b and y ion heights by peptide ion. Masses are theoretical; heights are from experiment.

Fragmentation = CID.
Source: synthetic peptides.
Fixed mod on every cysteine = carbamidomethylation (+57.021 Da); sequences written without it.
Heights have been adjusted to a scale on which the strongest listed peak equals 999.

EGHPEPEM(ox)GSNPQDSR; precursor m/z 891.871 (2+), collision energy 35
<pre>
262.15	161 = y2
324.13	125 = b3
504.21	36 = y9(2+)
550.23	161 = b5
602.29	161 = y5
617.26	161 = y11(2+)
716.33	36 = y6
730.31	553 = y13(2+)
776.32	54 = b7
798.84	428 = y14(2+)
803.36	18 = y7
827.35	125 = y15(2+)
860.39	999 = y8
923.36	18 = b8
1007.42	71 = y9
1181.45	54 = b11
1233.52	464 = y11
1362.56	36 = y12
1406.56	18 = b13
1459.61	375 = y13
1521.59	232 = b14
</pre>

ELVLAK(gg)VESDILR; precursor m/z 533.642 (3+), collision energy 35
<pre>
175.12	50 = y1
201.15	10 = y3(2+)
243.13	90 = b2
288.20	190 = y2
302.18	80 = y5(2+)
342.20	110 = b3
366.70	80 = y6(2+)
401.29	150 = y3
416.23	350 = y7(2+)
434.27	10 = b7(2+)
455.29	20 = b4
498.79	30 = b8(2+)
516.31	310 = y4
526.32	30 = b5
537.30	90 = y8(2+)
542.31	120 = b9(2+)
572.82	669 = y9(2+)
599.82	10 = b10(2+)
603.35	999 = y5
629.36	819 = y10(2+)
656.36	20 = b11(2+)
678.90	460 = y11(2+)
732.39	609 = y6
768.46	10 = b6
831.46	80 = y7
</pre>

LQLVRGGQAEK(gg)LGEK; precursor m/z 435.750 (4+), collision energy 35
<pre>
147.11	10 = y1
242.15	120 = b2
333.18	90 = y3
334.22	10 = b6(2+)
344.70	20 = y5(2+)
355.23	20 = b3
426.76	60 = b8(2+)
444.74	20 = y7(2+)
446.26	80 = y4
454.30	10 = b4
462.27	90 = b9(2+)
469.94	50 = b12(3+)
488.95	10 = b13(3+)
500.28	999 = y13(3+)
526.80	70 = b10(2+)
531.96	30 = b14(3+)
537.28	470 = y9(2+)
542.97	280 = y14(3+)
565.79	10 = y10(2+)
643.84	10 = y11(2+)
688.40	40 = y5
693.38	30 = y12(2+)
</pre>

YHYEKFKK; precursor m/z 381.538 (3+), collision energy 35
<pre>
147.11	59 = y1
275.21	118 = y2
301.13	529 = b2
361.17	823 = b5(2+)
422.28	999 = y3
464.19	59 = b3
490.27	764 = y7(2+)
498.75	646 = b7(2+)
593.24	118 = b4
</pre>

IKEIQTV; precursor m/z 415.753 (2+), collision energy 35
<pre>
219.13	881 = y2
242.19	529 = b2
347.19	705 = y3
357.21	529 = b6(2+)
359.21	59 = y6(2+)
371.23	235 = b3
484.31	764 = b4
589.32	646 = y5
612.37	999 = b5
713.42	940 = b6
717.41	235 = y6
</pre>

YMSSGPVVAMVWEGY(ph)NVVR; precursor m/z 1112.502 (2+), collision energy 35
<pre>
373.26	20 = y3
382.14	20 = b3
469.18	10 = b4
487.30	70 = y4
526.20	20 = b5
601.27	10 = y9(2+)
623.25	10 = b6
722.32	100 = b7
730.33	80 = y5
751.85	20 = y12(2+)
787.35	490 = y6
801.38	20 = y13(2+)
821.39	230 = b8
849.91	60 = y14(2+)
878.42	140 = y15(2+)
892.42	110 = b9
916.39	210 = y7
921.93	120 = y16(2+)
965.45	130 = y17(2+)
1023.46	270 = b10
1030.97	100 = y18(2+)
1102.47	779 = y8
1122.53	60 = b11
1201.54	490 = y9
1308.61	130 = b12
1332.58	529 = y10
1403.62	999 = y11
1437.65	90 = b13
1494.68	30 = b14
1502.69	340 = y12
1601.75	20 = y13
1698.81	130 = y14
1737.71	20 = b15
1755.83	50 = y15
1929.89	10 = y17
1950.82	30 = b17
</pre>

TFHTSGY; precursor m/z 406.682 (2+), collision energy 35
<pre>
182.08	999 = y1
239.10	350 = y2
244.12	20 = b4(2+)
249.12	110 = b2
316.15	20 = b6(2+)
326.13	60 = y3
356.16	20 = y6(2+)
386.18	180 = b3
427.18	70 = y4
487.23	110 = b4
564.24	260 = y5
574.26	180 = b5
631.28	619 = b6
711.31	80 = y6
</pre>

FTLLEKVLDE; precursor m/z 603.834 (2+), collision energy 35
<pre>
249.12	260 = b2
263.09	629 = y2
362.21	110 = b3
376.17	220 = y3
472.79	70 = b8(2+)
475.24	310 = y4
479.78	220 = y8(2+)
530.31	400 = b9(2+)
732.38	909 = y6
831.50	310 = b7
845.46	579 = y7
944.58	999 = b8
958.55	719 = y8
1059.61	370 = b9
</pre>